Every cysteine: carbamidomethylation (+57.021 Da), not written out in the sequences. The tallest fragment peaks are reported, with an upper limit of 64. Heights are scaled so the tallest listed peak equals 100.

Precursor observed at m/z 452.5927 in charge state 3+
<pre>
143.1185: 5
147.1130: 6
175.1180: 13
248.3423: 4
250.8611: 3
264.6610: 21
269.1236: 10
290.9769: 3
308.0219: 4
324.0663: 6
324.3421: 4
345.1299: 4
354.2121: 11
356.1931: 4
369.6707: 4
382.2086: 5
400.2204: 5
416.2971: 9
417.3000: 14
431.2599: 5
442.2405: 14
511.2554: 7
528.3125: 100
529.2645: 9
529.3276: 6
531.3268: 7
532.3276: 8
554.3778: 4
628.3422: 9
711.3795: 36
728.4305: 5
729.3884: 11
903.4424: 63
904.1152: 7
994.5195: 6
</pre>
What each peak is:
147.1130,y1 +K
431.2599,y5
528.3125,y6 +P
264.6610,y6++
728.4305,y8 +TV
442.2405,b4
529.2645,b5 +S
628.3422,b6 +V
729.3884,b7 +T
511.2554,b5-H2O
711.3795,b7-H2O
356.1931,b7-H2O++
269.1236,PGGG internal
382.2086,PGGGL internal
Likeliest peptide: RIGDSVTVPGGGLK
Match confidence: 99%
Mass error: -0.4 ppm; Share of listed intensity explained: 56%; Protein match: Cullin-3 (cul-3, Q17391); Location: 304-317; Organism: Caenorhabditis elegans; Measured neutral mass: 1354.756 Da; Residues the ladder does not order: R1-D4, G10-L13

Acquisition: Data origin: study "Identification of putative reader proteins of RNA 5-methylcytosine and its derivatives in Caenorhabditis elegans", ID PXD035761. The sample material stems from Caenorhabditis elegans. Experimental condition: material: whole worm lysate, RNA bait pulldown; time: gravid adult; medium: NGM plates with E. coli HB101. Digestion protease: trypsin. The measurements were made on Q Exactive. Fragment peaks have been charge-reduced to 1+ wherever their charge could be determined.